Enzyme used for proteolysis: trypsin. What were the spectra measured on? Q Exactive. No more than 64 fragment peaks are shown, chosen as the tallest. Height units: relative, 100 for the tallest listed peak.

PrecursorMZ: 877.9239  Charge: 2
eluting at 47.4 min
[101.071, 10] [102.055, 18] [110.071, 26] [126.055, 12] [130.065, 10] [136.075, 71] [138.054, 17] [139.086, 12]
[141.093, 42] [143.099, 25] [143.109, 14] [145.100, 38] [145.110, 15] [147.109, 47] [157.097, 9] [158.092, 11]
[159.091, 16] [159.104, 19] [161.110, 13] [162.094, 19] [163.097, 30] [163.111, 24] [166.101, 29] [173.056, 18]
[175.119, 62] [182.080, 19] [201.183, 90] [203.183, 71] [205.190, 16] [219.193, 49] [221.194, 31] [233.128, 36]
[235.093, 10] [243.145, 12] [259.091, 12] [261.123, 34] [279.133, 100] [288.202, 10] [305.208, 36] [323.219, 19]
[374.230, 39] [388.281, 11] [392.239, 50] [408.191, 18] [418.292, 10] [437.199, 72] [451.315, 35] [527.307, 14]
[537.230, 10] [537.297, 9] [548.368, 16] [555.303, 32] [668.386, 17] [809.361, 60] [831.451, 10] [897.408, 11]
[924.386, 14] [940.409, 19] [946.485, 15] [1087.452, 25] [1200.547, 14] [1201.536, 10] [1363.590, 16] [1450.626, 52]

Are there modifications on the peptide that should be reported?
Yes. To be listed: an iTRAQ 8-plex tag on the N-terminus and methylthio (MMTS) blocking on C10.

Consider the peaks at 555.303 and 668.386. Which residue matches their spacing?
The two peaks differ by 113.083; this matches leucine or isoleucine (L/I), residue mass 113.084.

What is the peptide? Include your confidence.
[+304.2054]-SYIYDASVDC[+45.9877]IR - 0.99

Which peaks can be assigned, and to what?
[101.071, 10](?) [102.055, 18](?) [110.071, 26](?) [126.055, 12](?) [130.065, 10](?) [136.075, 71](imm. Y) [138.054, 17](?) [139.086, 12](?)
[141.093, 42](?) [143.099, 25](?) [143.109, 14](?) [145.100, 38](?) [145.110, 15](?) [147.109, 47](?) [157.097, 9](?) [158.092, 11](y1-NH3)
[159.091, 16](?) [159.104, 19](?) [161.110, 13](?) [162.094, 19](?) [163.097, 30](?) [163.111, 24](?) [166.101, 29](?) [173.056, 18](?)
[175.119, 62](y1) [182.080, 19](?) [201.183, 90](?) [203.183, 71](?) [205.190, 16](?) [219.193, 49](?) [221.194, 31](?) [233.128, 36](?)
[235.093, 10](?) [243.145, 12](?) [259.091, 12](?) [261.123, 34](?) [279.133, 100](?) [288.202, 10](y2) [305.208, 36](?) [323.219, 19](?)
[374.230, 39](?) [388.281, 11](?) [392.239, 50](b1) [408.191, 18](?) [418.292, 10](?) [437.199, 72](y3) [451.315, 35](?) [527.307, 14](a2)
[537.230, 10](?) [537.297, 9](b2-H2O) [548.368, 16](?) [555.303, 32](b2) [668.386, 17](b3) [809.361, 60](y7) [831.451, 10](b4) [897.408, 11](?)
[924.386, 14](y8) [940.409, 19](?) [946.485, 15](b5) [1087.452, 25](y9) [1200.547, 14](y10) [1201.536, 10](?) [1363.590, 16](y11) [1450.626, 52](?)

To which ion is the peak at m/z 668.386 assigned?
m/z 668.386: b3, the first 3 residues (SYI), charge 1+.

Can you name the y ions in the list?
y1, y2, y3, y7, y8, y9, y10 and y11.

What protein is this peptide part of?
Uncharacterized protein (T4E_4996, A0A0V0XJ19), residues 238 to 249.

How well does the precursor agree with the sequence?
The theoretical m/z is 877.9234, which gives an error of +0.6 ppm.